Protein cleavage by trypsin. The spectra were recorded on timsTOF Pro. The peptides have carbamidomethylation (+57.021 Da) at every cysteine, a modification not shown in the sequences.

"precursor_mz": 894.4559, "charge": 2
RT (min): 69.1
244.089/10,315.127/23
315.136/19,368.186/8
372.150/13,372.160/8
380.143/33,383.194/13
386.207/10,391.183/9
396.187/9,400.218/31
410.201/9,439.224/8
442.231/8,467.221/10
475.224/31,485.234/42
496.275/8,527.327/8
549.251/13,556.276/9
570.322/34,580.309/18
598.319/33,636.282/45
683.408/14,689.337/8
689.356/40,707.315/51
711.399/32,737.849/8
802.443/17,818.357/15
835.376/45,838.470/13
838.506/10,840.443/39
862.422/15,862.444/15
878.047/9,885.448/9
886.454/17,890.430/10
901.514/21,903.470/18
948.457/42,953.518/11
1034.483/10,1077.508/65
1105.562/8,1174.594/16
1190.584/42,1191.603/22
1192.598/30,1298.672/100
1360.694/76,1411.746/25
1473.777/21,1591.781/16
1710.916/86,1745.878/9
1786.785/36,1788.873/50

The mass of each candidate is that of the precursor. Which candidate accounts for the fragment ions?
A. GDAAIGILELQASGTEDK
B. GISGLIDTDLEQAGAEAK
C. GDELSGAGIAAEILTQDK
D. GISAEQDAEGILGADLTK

The answer is A. Matches (b and y ions) = 17 for A, 0 for B, 0 for C and 0 for D.

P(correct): 0.99
Marked peaks: 244.089 -> b3, 315.127 -> b4, 391.183 -> y3, 400.218 -> int(LQAS), 410.201 -> b5-H2O, 442.231 -> int(ELQA), 467.221 -> b6-H2O, 485.234 -> b6, 549.251 -> y5, 570.322 -> a7, 580.309 -> b7-H2O, 598.319 -> b7, 636.282 -> y6, 683.408 -> a8, 707.315 -> y7, 711.399 -> b8, 818.357 -> y8-NH3, 835.376 -> y8, 840.443 -> b9, 885.448 -> precursor-H2O^2, 948.457 -> y9, 953.518 -> b10, 1077.508 -> y10, 1190.584 -> y11, 1360.694 -> y13, 1473.777 -> y14